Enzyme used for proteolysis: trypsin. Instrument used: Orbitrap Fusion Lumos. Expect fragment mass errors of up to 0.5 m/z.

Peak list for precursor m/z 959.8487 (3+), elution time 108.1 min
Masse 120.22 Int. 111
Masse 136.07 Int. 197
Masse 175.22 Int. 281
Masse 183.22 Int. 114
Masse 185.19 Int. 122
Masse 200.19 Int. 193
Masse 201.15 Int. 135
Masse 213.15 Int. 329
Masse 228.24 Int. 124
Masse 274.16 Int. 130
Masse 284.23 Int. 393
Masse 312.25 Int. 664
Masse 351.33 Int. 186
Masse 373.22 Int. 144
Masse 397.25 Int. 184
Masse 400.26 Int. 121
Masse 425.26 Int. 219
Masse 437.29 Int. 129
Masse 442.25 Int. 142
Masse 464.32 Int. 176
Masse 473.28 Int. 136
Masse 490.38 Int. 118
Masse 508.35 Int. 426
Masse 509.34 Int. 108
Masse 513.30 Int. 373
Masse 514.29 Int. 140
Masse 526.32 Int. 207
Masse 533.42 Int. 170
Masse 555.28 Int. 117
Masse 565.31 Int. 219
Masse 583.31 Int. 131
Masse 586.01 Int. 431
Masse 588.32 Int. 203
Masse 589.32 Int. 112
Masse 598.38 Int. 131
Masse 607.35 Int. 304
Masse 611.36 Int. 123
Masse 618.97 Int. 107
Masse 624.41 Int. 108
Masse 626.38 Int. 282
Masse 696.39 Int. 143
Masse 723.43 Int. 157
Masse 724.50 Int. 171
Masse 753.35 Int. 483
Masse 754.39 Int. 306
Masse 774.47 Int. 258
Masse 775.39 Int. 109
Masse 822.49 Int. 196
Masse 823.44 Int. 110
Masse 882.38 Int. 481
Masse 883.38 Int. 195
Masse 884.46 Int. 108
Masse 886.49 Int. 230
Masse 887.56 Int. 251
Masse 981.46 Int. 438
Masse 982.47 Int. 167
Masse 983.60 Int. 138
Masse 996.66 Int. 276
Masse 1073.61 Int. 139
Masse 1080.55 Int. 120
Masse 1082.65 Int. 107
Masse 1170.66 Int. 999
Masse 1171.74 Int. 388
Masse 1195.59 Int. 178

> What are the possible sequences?
IAAEGALPYPPGVLC[Carbamidomethyl]VVPGEIWGGSVLR [confident, 99%]

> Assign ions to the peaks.
ion	m/z
y1	175.22
y6	588.32
y7	774.47
y8	887.56
y10	1073.61
y11	1170.66
y11 2+	586.01
y19 2+	996.66
b2	185.19
b5	442.25
b6	513.30
b7	626.38
b8	723.43
b9	886.49
b11	1080.55
a3	228.24
a7	598.38
immonium Y	136.07
y7 M+1	775.39
y11 M+1	1171.74

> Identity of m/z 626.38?
m/z: 626.38 | Ion: b7 | Description: the first 7 residues (IAAEGAL), charge 1+

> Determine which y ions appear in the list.
y1, y6, y7, y8, y10, y11 and y19.

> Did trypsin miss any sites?
Missed sites: 0.

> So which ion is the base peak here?
m/z 1170.66 is labelled y11, which refers to the last 11 residues (PGEIWGGSVLR), charge 1+.